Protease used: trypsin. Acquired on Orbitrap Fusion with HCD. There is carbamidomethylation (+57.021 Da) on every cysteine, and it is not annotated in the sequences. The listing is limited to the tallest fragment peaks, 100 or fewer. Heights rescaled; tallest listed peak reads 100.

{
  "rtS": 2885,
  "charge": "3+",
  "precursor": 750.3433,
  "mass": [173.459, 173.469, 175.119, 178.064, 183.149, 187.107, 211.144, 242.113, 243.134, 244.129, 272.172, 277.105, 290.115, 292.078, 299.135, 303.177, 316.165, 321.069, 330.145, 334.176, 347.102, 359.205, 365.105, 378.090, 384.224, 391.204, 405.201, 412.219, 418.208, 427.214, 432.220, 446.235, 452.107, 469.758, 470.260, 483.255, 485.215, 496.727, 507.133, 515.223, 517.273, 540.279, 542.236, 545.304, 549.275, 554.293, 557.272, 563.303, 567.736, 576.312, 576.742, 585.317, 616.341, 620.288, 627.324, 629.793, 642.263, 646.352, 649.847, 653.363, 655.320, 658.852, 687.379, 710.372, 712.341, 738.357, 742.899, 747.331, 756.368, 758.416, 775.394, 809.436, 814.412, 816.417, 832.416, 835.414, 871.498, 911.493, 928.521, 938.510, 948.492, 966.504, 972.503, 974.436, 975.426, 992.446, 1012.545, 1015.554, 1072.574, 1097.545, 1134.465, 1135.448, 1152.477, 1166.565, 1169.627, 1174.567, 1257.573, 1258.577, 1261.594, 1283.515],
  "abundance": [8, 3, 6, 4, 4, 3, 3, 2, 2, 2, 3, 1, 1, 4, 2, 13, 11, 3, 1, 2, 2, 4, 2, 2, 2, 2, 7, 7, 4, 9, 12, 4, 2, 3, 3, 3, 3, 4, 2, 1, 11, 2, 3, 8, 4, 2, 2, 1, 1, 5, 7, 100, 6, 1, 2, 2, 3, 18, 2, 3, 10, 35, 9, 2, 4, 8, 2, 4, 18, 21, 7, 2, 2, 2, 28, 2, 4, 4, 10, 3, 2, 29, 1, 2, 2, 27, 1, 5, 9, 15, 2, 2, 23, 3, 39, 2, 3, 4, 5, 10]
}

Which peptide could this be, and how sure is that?
1. AFEHGITPIMCCGETLEQR | very high, 99%

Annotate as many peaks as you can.
966.504 -> b9; 832.416 -> y7; 992.446 -> y8; 1152.477 -> y9; 646.352 -> y5; 756.368 -> b7; 1097.545 -> b10; 303.177 -> y2; 432.220 -> y3; 1283.515 -> y10; 655.320 -> b6; 427.214 -> b8(2+); 545.304 -> y4; 738.357 -> b7-H2O; 576.742 -> y9(2+); 775.394 -> y6; 175.119 -> y1; 549.275 -> b10(2+); 418.208 -> b8-H2O(2+); 183.149 -> PI-CO internal; 292.078 -> MC internal; 496.727 -> y8(2+); 747.331 -> y12(2+); 1258.577 -> b11 iso1; 1257.573 -> b11; 321.069 -> CC internal; 938.510 -> a9; 211.144 -> PI internal; 542.236 -> b5; 485.215 -> b4; 642.263 -> y10(2+); 974.436 -> y8-H2O; 243.134 -> LE internal; 975.426 -> y8-NH3; 627.324 -> a6; 347.102 -> CGE internal; 1135.448 -> y9-NH3; 835.414 -> b8-H2O; 378.090 -> CCG internal; 452.107 -> MCC internal; 507.133 -> CCGE internal; 814.412 -> y7-H2O; 948.492 -> b9-H2O; 1134.465 -> y9-H2O; 620.288 -> b11-H2O(2+); 567.736 -> y9-H2O(2+); 330.145 -> b3-H2O